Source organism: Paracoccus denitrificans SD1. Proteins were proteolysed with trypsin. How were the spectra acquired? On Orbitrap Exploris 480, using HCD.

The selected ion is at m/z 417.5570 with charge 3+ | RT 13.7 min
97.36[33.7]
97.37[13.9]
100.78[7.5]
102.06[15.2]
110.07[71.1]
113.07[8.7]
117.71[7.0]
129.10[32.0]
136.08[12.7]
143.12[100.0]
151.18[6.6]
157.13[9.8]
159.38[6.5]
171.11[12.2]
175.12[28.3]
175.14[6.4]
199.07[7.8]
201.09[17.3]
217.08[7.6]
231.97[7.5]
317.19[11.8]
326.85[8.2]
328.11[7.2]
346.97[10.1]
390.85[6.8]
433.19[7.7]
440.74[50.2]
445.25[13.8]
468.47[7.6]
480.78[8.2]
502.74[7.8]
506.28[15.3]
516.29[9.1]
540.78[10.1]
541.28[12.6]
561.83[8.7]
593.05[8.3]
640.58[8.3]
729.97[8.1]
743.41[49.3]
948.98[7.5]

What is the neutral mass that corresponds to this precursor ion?
1249.649 Da, which is the difference m/z − 1.00728 multiplied by 3.

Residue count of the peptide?
13 residues long.

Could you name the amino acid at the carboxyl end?
It is arginine (R).

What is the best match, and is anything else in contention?
AVAEHGGIAQAAR, 99%

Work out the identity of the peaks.
102.06 immonium E
110.07 immonium H
143.12 a2
171.11 b2
175.12 y1
201.09 internal AE
317.19 y3
440.74 y9(2+)
445.25 y4
516.29 y5
540.78 y11(2+)
541.28 y11(2+) 13C
743.41 y8

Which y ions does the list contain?
y1, y3, y4, y5, y8, y9 and y11.

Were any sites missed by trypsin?
No missed sites.

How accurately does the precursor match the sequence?
Using the theoretical m/z of 417.5582, one obtains an error of -2.8 ppm.